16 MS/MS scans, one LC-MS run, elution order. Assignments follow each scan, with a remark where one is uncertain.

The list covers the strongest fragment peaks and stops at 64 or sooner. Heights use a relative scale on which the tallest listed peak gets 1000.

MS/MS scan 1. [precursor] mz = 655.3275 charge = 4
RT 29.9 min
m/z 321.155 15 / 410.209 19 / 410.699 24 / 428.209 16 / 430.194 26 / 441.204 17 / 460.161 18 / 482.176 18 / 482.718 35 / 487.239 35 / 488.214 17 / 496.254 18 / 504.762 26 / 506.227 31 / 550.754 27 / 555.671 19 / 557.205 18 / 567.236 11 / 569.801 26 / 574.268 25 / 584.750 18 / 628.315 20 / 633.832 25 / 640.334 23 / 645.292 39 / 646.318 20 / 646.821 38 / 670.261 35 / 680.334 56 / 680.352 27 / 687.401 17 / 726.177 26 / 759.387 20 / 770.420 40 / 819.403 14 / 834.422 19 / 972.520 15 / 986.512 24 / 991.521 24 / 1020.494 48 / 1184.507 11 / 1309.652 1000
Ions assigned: no assignments
What it could be: no confident match

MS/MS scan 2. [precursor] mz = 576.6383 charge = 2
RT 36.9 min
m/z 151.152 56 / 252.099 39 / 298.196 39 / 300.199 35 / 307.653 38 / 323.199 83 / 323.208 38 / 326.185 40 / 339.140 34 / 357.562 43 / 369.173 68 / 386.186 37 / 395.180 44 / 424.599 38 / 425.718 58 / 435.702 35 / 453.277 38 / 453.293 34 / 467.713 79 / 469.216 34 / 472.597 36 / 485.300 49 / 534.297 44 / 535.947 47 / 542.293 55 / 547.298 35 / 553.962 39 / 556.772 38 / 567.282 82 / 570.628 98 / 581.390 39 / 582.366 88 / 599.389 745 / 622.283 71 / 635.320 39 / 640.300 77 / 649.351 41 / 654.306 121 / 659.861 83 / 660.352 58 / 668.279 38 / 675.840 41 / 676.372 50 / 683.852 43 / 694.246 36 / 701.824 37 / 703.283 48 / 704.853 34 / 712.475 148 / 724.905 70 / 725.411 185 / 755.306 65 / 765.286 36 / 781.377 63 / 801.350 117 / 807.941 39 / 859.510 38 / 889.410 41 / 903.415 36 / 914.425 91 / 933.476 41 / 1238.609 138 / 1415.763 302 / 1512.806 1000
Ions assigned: no assignments
What it could be: unidentified

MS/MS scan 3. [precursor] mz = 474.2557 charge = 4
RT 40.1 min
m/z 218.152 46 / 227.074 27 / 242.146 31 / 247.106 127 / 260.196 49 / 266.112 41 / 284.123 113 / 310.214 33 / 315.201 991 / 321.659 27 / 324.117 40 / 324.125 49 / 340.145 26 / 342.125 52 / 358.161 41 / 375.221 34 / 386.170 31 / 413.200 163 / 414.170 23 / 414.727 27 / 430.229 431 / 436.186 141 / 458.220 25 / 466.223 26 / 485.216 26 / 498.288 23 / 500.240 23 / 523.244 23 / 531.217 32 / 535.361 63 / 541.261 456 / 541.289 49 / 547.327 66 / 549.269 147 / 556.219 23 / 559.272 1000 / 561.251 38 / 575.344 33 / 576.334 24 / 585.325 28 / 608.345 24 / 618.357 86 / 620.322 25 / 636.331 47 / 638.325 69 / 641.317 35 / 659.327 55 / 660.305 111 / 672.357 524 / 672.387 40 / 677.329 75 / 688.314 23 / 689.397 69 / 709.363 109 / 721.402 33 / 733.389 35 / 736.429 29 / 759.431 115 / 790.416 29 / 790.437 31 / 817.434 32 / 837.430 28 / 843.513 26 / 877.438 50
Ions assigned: no assignments
What it could be: no reliable match

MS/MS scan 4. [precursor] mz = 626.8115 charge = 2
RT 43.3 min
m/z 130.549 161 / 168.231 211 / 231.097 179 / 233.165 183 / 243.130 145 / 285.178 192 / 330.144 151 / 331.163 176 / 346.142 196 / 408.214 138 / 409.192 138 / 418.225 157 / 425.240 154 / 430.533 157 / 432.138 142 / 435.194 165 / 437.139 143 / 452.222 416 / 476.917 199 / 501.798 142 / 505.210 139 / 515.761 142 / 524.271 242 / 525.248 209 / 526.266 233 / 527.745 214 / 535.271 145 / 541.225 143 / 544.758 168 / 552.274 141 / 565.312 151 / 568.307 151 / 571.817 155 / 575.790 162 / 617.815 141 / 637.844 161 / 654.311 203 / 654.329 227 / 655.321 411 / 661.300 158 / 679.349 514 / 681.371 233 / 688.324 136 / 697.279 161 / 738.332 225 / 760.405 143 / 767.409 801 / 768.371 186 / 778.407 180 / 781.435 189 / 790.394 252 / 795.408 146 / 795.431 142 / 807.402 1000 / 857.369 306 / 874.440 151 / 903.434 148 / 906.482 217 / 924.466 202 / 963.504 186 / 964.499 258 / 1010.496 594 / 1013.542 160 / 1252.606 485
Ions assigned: y3 +YNR at 452.222 | y4 +L at 565.312 | y5 +N at 679.349 | y6 +Q at 807.402 | y7 +V at 906.482 | y8 +G at 963.504 | b7 at 688.324 | y3-17 at 435.194 | y6-17 at 790.394 | y9-17^2+ at 524.271 | precursor-18^2+ at 617.815
What it could be:
1. TSTGVQNLYNR: very likely, 85%
PTMs: none
Calculated mass: 1251.6208 Da
Precursor error: -9.8 ppm
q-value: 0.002
Protein's organism: Schizosaccharomyces pombe
Residues whose order the peaks leave open: T1-T3, Y9-R11

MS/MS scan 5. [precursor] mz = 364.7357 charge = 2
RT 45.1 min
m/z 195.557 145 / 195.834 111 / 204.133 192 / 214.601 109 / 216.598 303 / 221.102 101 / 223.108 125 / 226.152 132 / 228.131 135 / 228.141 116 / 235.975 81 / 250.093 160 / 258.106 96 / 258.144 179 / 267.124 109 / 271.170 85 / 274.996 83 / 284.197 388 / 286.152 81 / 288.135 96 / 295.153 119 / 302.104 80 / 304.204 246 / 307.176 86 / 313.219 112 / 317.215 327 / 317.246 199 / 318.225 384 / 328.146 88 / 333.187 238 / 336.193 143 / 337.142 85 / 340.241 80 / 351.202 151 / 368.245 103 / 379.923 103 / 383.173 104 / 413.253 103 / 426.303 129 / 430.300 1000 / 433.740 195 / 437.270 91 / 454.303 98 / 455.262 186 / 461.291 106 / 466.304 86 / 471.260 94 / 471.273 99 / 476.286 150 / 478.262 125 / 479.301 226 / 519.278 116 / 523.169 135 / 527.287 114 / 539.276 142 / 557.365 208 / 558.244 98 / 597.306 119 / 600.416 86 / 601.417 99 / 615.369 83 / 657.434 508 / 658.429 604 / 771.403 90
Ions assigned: y2 +GK at 204.133 | y3 +L at 317.215 | y4 +I at 430.300 | y6 +GI at 600.416 | y7 +G at 657.434 | GGI internal at 228.131 | GII internal at 284.197
What it could be:
1. AGGIILGK: likely, 75%

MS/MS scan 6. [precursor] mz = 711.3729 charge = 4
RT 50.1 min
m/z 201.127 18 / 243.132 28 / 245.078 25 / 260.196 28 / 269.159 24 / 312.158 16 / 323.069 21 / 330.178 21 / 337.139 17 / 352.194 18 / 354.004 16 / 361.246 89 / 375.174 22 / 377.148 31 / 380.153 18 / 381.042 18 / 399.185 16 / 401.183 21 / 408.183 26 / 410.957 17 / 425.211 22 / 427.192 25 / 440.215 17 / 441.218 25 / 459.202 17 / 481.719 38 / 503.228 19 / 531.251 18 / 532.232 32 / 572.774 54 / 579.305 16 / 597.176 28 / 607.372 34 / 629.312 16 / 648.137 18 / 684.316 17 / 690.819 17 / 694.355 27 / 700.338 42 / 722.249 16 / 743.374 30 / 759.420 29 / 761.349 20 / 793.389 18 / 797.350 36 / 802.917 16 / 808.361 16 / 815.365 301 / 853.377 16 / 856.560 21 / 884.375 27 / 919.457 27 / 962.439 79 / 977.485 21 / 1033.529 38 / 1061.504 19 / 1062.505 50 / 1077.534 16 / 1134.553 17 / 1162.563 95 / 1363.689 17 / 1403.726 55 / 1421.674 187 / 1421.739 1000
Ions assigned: no assignments
What it could be: unassigned

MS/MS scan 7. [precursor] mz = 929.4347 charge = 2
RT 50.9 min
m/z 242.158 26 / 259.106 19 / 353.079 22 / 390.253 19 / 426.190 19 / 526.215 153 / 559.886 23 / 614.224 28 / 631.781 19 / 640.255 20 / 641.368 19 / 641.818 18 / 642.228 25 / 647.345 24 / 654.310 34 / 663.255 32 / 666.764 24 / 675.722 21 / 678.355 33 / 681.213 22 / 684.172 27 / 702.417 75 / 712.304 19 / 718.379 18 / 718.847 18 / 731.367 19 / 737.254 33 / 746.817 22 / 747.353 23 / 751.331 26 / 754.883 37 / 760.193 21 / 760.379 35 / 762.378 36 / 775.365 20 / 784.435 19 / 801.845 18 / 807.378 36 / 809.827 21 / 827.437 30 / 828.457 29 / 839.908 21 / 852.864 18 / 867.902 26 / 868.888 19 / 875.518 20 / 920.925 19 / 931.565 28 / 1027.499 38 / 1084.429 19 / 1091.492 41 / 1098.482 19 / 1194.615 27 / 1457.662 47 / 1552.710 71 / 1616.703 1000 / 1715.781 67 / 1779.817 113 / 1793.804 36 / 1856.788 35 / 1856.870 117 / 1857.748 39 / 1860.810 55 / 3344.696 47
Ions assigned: no assignments
What it could be: none found

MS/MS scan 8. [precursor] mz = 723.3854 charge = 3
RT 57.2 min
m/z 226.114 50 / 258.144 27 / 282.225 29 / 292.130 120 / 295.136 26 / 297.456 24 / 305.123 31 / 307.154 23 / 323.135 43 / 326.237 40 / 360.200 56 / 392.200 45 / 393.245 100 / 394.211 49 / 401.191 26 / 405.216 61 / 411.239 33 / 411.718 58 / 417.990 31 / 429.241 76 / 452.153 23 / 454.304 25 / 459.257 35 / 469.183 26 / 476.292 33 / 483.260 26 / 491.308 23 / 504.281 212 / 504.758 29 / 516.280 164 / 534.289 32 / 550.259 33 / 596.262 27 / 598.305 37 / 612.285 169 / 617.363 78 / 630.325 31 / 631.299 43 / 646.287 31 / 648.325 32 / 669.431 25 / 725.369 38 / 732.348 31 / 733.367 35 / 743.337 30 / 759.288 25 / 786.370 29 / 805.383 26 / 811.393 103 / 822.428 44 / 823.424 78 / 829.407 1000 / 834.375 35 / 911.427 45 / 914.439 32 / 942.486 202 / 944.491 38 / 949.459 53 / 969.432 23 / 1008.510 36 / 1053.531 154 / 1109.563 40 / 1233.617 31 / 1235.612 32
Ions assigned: no assignments
What it could be: unidentified
Some peaks fit a peptide that may have been co-isolated: IVYQIPTDSPQGK, charge 2, m/z 723.39; its peaks: b4 at 504.281 | y5 at 516.280 | b5 at 617.363 | y7 at 732.348 | y8 at 829.407 | y9 at 942.486 | y11 at 1233.617

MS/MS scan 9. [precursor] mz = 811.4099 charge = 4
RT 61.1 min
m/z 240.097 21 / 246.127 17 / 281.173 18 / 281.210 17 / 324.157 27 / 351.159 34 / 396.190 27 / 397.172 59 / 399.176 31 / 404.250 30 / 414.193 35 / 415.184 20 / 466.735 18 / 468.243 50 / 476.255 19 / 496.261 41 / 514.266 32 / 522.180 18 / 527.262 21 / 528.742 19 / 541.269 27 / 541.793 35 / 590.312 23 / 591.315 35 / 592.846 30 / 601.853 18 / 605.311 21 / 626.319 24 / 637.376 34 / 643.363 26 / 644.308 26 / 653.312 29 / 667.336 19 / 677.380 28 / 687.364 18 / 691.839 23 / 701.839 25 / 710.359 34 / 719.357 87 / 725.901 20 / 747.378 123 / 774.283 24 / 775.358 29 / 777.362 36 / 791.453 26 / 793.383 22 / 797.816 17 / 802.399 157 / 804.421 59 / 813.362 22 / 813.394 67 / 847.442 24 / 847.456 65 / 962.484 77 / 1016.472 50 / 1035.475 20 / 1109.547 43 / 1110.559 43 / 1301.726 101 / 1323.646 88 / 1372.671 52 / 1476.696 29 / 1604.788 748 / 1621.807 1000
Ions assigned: no assignments
What it could be: not identified

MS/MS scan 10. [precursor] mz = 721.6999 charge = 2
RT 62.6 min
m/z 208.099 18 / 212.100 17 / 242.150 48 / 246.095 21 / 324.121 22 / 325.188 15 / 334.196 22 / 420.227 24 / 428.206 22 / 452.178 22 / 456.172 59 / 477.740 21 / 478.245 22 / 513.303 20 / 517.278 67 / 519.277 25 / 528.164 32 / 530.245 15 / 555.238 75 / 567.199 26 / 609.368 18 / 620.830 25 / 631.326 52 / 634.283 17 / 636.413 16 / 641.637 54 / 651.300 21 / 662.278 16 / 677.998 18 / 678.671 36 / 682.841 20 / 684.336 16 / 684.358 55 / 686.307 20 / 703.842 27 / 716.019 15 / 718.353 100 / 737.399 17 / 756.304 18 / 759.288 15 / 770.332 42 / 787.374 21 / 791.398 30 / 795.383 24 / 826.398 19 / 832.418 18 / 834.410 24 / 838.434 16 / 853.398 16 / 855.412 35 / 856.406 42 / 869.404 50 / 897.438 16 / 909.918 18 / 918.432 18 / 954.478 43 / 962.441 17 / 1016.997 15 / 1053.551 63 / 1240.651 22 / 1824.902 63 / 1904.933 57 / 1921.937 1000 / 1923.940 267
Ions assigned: no assignments
What it could be: none found
Some peaks fit a peptide that may have been co-isolated: IQPNEDVQSVVVHSNPSWK, charge 3, m/z 721.70; its peaks: b2 at 242.150 | y3 at 420.227 | y4 at 517.278 | y6 at 718.353 | y7 at 855.412 | y8 at 954.478 | y9 at 1053.551 | y17 at 1921.937

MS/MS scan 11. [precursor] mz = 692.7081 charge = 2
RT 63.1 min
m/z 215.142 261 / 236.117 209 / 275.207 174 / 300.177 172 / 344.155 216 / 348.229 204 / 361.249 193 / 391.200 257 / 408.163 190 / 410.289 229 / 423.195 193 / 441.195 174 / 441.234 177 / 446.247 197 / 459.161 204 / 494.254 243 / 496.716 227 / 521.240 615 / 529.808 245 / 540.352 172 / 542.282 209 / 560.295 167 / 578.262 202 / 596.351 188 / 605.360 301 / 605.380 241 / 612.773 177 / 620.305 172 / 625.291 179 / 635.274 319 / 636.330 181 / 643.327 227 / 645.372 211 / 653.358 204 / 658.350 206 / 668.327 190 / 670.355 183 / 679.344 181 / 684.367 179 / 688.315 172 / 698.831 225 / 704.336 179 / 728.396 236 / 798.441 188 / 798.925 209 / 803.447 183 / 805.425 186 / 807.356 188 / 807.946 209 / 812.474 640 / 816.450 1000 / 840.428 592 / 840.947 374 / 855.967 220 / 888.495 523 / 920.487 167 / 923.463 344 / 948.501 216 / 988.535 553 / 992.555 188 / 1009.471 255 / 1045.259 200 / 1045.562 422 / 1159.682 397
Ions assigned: no assignments
What it could be: no peptide assigned

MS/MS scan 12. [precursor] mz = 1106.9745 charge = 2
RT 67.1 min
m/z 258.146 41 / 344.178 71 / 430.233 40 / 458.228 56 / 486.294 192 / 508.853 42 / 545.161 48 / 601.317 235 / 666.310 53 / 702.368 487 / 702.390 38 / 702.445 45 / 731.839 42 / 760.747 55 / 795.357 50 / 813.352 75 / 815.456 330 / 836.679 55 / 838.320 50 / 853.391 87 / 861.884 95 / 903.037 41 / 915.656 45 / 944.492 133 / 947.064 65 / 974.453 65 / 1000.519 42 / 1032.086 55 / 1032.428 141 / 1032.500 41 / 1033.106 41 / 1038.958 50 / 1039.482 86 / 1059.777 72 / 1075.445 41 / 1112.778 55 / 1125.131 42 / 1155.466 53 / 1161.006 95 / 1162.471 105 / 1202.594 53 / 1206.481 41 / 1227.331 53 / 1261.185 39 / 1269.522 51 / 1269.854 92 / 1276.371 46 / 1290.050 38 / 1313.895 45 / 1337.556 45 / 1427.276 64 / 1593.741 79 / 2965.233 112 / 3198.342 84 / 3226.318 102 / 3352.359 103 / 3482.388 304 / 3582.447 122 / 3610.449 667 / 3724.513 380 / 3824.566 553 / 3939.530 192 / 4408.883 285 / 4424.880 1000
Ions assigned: no assignments
What it could be: no peptide assigned

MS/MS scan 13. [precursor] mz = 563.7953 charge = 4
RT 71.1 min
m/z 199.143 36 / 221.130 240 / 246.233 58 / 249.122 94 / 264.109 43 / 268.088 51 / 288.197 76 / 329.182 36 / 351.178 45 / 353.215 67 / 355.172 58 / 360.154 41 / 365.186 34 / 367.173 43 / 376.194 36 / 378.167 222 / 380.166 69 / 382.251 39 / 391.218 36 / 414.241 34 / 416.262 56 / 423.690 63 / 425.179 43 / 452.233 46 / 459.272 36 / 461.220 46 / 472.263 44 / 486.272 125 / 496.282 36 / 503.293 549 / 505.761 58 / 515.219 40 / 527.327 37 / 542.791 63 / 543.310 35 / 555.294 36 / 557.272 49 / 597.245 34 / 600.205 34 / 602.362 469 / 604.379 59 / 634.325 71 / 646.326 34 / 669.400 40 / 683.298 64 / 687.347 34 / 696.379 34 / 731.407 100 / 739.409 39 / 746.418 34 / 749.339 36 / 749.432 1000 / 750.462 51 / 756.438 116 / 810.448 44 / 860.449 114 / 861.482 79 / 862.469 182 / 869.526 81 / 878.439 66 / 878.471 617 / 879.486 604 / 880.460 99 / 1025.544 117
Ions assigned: no assignments
What it could be: no peptide assigned

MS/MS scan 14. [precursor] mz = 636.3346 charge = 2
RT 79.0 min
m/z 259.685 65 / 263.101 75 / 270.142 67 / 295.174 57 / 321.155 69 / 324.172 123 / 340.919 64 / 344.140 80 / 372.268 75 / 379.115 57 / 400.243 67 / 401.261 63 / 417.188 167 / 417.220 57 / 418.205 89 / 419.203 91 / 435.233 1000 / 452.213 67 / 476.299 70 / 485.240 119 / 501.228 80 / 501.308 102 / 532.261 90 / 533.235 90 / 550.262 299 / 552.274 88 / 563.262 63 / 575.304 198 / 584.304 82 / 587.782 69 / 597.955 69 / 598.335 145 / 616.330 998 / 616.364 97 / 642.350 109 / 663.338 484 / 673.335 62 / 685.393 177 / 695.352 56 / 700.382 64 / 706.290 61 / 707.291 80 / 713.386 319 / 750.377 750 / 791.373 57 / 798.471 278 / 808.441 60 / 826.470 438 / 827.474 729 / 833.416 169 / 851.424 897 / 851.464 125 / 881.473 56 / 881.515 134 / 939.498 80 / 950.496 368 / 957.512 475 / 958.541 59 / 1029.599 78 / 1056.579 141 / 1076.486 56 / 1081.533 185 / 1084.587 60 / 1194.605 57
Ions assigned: no assignments
What it could be: no confident match

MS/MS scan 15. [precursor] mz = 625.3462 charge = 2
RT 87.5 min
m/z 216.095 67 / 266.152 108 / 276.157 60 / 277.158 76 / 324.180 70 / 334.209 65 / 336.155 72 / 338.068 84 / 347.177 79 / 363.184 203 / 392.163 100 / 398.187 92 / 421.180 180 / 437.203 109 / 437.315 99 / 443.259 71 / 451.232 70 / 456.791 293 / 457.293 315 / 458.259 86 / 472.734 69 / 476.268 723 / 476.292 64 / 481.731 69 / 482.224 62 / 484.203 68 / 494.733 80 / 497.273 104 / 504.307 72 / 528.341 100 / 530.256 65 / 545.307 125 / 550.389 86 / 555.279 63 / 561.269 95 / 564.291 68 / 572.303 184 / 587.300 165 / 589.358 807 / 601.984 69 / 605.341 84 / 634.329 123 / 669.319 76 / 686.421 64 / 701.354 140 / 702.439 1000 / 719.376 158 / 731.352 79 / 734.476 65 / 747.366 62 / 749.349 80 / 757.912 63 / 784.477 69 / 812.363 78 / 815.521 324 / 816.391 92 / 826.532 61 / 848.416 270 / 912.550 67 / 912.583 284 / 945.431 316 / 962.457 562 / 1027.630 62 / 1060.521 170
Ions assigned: no assignments
What it could be: no peptide assigned

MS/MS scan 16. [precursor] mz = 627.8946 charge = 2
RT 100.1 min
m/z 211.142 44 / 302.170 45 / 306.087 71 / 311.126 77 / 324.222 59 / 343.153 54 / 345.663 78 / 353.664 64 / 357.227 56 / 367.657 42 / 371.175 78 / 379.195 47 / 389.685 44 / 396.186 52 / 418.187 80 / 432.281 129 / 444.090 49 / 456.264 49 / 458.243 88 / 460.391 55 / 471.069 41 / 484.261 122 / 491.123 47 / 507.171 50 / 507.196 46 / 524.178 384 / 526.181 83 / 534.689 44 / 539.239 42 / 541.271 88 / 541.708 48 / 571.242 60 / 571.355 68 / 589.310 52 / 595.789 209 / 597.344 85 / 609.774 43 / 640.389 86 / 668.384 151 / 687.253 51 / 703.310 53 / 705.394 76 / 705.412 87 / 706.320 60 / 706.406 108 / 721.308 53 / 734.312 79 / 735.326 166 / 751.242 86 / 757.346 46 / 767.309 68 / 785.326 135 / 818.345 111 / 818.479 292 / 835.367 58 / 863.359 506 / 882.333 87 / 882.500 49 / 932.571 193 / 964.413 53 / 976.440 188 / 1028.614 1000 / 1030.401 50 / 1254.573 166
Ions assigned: y4 at 432.281 | y6 +C[+57.0215]L at 705.394 | y7 +L at 818.479 | y9 +PL at 1028.614 | y10^2+ +L at 571.355 | LC[+57.0215]LA internal at 458.243 | PLLC[+57.0215] internal at 484.261 | PLLC[+57.0215]L internal at 597.344
What it could be:
1. LLPLLC[+57.0215]LALTK: very likely, 95%
PTMs: carbamidomethylation on C6
Calculated mass: 1253.7781 Da
Precursor error: -2.8 ppm
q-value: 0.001
Protein's organism: Schizosaccharomyces pombe
Residues whose order the peaks leave open: P3-L4, C6-L7, A8-K11

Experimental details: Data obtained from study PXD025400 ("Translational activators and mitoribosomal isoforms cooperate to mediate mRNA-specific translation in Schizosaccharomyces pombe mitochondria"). Species sampled: Schizosaccharomyces pombe 927. The study identifies translational activators (Cbp7, Cbp8) and partners controlling Cytb and Cox1 synthesis in fission yeast mitochondria. cMyc-tagged Cbp7, Mrh5 and Ppr4 were immunoprecipitated from mitochondrial extracts, with an untagged wild type as control, and co-purifying proteins were identified by LC-MS/MS. Sample details: material: mitochondria; extract: anti-cMyc immunoprecipitate. The proteins underwent trypsin digestion. Spectra were acquired on timsTOF Pro.